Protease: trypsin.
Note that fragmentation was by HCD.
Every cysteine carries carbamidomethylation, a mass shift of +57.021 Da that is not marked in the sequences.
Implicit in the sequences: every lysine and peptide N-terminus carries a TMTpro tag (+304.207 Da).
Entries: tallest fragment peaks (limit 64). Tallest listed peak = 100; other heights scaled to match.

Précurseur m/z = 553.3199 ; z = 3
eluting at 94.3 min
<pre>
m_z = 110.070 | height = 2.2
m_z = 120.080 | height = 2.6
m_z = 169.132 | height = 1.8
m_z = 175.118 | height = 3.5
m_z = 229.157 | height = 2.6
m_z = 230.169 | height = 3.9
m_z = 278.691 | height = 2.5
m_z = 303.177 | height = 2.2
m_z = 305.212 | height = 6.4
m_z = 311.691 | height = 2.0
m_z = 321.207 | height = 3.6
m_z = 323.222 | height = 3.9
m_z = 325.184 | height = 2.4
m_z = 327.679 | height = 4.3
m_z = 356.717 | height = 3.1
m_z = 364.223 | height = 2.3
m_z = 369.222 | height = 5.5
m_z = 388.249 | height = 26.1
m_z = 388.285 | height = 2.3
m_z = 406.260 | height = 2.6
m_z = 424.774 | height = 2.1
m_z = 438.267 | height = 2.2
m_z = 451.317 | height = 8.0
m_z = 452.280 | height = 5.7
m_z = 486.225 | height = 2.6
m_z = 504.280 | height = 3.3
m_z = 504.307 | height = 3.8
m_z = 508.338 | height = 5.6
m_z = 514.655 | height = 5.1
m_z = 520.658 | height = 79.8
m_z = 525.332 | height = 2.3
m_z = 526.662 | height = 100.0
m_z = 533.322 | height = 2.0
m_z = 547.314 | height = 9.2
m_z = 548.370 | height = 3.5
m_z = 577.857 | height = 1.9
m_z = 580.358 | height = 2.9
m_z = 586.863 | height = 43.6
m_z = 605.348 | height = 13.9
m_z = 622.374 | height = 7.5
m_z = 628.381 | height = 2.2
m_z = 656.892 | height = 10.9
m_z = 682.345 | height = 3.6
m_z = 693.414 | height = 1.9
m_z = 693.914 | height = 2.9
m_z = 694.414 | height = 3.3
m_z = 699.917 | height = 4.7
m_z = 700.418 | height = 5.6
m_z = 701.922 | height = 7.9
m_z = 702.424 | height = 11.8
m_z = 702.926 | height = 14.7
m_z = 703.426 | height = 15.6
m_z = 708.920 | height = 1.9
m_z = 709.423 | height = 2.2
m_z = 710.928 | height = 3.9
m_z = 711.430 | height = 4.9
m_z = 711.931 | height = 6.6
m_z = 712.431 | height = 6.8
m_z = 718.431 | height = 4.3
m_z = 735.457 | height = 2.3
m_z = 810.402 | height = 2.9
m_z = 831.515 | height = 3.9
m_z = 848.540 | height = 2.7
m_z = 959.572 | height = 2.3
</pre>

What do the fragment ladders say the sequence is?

Charge 3+ and m/z 553.3199 put the neutral mass of the precursor at 1656.938 Da.

y-ion series, C-terminus onward, starting at 19.018 (water plus a proton):
y1 175.118: +156.100 = R
y3 369.222: +194.104 = possibly P + P
y5 622.374: +253.152 = a gap that could be P + R
y6 735.457: +113.083 = L/I
y7 848.540: +113.083 = L/I
Mass difference, last y ion to MH+: 809.41 = a gap of unknown composition

With a proton (1.007) as the starting point, the b ladder from the N-terminus reads:
b1 486.225: +485.218 = T(+79.97) with the terminal +304.21
b3 682.345: +196.120 = a gap that could be P + V
b4 810.402: +128.057 = Q

So far the sequence reads T[Phospho][gap 196.120]QLL[gap 253.152][gap 194.104]R, with masses in place of the unread parts. Leu and Ile weigh the same, so both are written L.

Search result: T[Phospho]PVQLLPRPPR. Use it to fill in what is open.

196.120 Da is PV, whose residues add up to 196.121.
253.152 Da is PR, whose residues add up to 253.154.
194.104 Da is PP, whose residues add up to 194.106.
Total: 1656.940 Da calculated, 1656.938 Da from the precursor.

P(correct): 98%
Annotation:
175.118 y1
303.177 y5-NH3++
305.212 whole tag
311.691 y5++
325.184 internal PVQ
369.222 y3
424.774 y7++
438.267 internal PVQL
486.225 b1
520.658 parent-H3PO4+++
547.314 parent-H2O+++
586.863 y10++
605.348 y5-NH3
622.374 y5
682.345 b3
712.431 b4-H3PO4
718.431 y6-NH3
735.457 y6
810.402 b4
831.515 y7-NH3
848.540 y7
959.572 y8-NH3